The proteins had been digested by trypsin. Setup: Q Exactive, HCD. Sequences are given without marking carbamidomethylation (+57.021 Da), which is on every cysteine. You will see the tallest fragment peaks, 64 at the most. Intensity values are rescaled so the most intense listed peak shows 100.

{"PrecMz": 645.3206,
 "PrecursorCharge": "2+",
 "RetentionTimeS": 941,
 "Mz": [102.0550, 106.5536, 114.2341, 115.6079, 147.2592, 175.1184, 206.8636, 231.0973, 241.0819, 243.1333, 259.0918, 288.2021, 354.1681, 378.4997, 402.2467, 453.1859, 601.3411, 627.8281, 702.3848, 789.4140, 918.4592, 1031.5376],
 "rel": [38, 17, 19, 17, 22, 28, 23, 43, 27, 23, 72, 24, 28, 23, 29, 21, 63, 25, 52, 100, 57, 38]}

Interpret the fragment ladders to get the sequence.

Charge 2+ and m/z 645.3206 put the neutral mass of the precursor at 1288.627 Da.

y series from the C-terminal end, starting value H2O + H+ (19.018):
y1 175.1184: +156.1006 = R
y2 288.2021: +113.0837 = L/I
y3 402.2467: +114.0446 = N
y5 601.3411: +199.0944 = a gap that could be A + Q
y6 702.3848: +101.0437 = T
y7 789.4140: +87.0292 = S
y8 918.4592: +129.0452 = E
y9 1031.5376: +113.0784 = L/I
Beyond the last y ion, up to the whole peptide (MH+): 258.10 = a mass that would fit E + E

Sequence with mass gaps: [gap 258.10]LEST[gap 199.0944]NLR. Read L as L or I.

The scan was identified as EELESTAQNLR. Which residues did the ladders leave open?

258.10: EE, 258.085 by calculation
199.0944: AQ, 199.096 by calculation
The peptide's calculated mass is 1288.626 Da.

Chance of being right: 0.99
Matched peaks: a1 = 102.0550, y1 = 175.1184, a2 = 231.0973, b2-H2O = 241.0819, int EL = 243.1333, b2 = 259.0918, y2 = 288.2021, b3-H2O = 354.1681, y3 = 402.2467, y5 = 601.3411, y6 = 702.3848, y7 = 789.4140, y8 = 918.4592, y9 = 1031.5376